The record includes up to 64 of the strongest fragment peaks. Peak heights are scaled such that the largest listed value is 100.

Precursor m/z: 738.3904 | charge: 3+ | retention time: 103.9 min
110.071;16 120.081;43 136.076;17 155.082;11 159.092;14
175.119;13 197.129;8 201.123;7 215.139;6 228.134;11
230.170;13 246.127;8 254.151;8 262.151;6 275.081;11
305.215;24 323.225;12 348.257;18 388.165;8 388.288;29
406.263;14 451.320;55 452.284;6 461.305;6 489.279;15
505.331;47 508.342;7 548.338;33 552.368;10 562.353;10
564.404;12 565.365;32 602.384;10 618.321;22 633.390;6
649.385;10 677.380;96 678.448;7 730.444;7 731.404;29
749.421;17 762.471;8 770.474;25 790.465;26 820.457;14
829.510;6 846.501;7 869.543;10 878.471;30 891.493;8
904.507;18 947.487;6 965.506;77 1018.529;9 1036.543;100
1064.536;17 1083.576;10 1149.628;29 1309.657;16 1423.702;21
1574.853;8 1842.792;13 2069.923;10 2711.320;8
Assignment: DK(tmtpro)EINC(cam)LASFLENLSR
Estimated confidence: 0.99
Modified residues: a TMTpro tag on K2 and carbamidomethylation on C6; Precursor mass error: +0.5 ppm; Matched intensity: 57%; Cleavages seen: 13 of 15; Neutral mass: 2212.149 Da
Fragment annotation:
y9	1036.543
b3	677.380
y8	965.506
F immonium	120.081
b2	548.338
y7	878.471
y6	731.404
y10	1149.628
b4	790.465
tag ion	305.215
y5	618.321
y12	1423.702
b5	904.507
b6	1064.536
y11	1309.657
y4	489.279
y1	175.119
internal IN	228.134
internal NC(cam)	275.081
a3	649.385
internal K(tmtpro)E	562.353
y9-H2O	1018.529
internal INC(cam)	388.165
a4	762.471
internal LS	201.123
y2	262.151
y8-H2O	947.487

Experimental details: Sample source (organism): Rattus norvegicus. The sample: material: hippocampus; time: young adult (8 weeks old at start); tmt mix: ethanol gavage and water gavage rats; fraction: 6. Peptides were produced with trypsin as the protease. The measurements were made on Q Exactive HF.